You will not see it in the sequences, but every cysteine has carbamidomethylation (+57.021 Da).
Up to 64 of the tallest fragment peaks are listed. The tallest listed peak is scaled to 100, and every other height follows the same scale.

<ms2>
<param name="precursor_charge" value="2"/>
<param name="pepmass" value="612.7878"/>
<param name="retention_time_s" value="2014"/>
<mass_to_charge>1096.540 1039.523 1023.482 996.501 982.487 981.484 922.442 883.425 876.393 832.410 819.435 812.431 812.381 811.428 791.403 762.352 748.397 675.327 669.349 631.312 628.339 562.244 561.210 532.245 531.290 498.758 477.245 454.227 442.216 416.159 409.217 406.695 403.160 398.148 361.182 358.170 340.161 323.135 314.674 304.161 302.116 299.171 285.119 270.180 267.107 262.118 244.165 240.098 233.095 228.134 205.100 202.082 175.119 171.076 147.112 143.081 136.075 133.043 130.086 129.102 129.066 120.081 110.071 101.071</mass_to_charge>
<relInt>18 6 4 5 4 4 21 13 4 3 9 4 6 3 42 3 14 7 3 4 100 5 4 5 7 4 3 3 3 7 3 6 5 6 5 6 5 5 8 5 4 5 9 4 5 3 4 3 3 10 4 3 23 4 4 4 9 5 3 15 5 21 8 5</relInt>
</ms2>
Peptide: GGSTMYPGIADR
Estimated confidence: firm, 99%
Runners-up: n/a
Chemical formula: C51H81N15O18S
Mass error: +0.5 ppm
Bonds covered: 7 of 11
Termini: one end was not made by the enzyme
Explained peaks:
175.119,y1
361.182,y3
531.290,y5
628.339,y6
314.674,y6++
791.403,y7
922.442,y8
1023.482,y9
202.082,b3
285.119,b4-H2O
416.159,b5-H2O
205.100,internal-TM-CO
233.095,internal-TM
454.227,internal-PGIAD
136.075,immonium Y

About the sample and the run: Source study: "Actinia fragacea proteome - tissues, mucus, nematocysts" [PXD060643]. Material from Actinia fragacea was analysed. The sample: material: nematocysts; extract: SDT buffer protein extract, trypsin digest. Enzymatic digestion was performed using trypsin. The instrument in this experiment was Q Exactive HF.